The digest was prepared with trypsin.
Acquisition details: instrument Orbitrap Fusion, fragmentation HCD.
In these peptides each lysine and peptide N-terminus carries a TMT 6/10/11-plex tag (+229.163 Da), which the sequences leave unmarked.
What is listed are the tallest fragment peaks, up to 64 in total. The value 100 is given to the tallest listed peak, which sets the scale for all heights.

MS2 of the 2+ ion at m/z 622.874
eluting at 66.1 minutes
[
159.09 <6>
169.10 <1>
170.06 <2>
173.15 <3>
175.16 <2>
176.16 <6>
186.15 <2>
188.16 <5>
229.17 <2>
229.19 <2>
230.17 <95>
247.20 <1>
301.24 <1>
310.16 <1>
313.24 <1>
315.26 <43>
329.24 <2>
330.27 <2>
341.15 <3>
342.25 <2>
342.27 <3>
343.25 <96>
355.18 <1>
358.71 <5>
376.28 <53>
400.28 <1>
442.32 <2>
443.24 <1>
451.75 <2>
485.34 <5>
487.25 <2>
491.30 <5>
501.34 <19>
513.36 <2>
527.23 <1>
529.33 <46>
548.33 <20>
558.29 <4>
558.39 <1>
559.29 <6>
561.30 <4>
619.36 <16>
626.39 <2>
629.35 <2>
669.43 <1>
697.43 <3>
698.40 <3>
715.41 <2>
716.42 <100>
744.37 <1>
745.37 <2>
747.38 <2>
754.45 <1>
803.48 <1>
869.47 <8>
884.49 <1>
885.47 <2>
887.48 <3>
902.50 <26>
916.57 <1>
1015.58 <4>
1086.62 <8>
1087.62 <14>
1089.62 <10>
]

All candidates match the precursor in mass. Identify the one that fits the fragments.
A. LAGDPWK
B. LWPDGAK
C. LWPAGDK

Choice C (LWPAGDK).

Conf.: near certain
Fragment assignments: 159.09 immonium W, 169.10 PA internal, 230.17 intact tag, 315.26 a(1), 341.15 PAGD internal, 343.25 b(1), 355.18 WPA internal, 358.71 y(5)++, 376.28 y(1), 443.24 y(6)-NH3++, 451.75 y(6)++, 491.30 y(2), 501.34 a(2), 529.33 b(2), 548.33 y(3), 619.36 y(4), 626.39 b(3), 669.43 a(4), 697.43 b(4), 698.40 y(5)-H2O, 716.42 y(5), 754.45 b(5), 869.47 b(6), 884.49 y(6)-H2O, 885.47 y(6)-NH3, 902.50 y(6)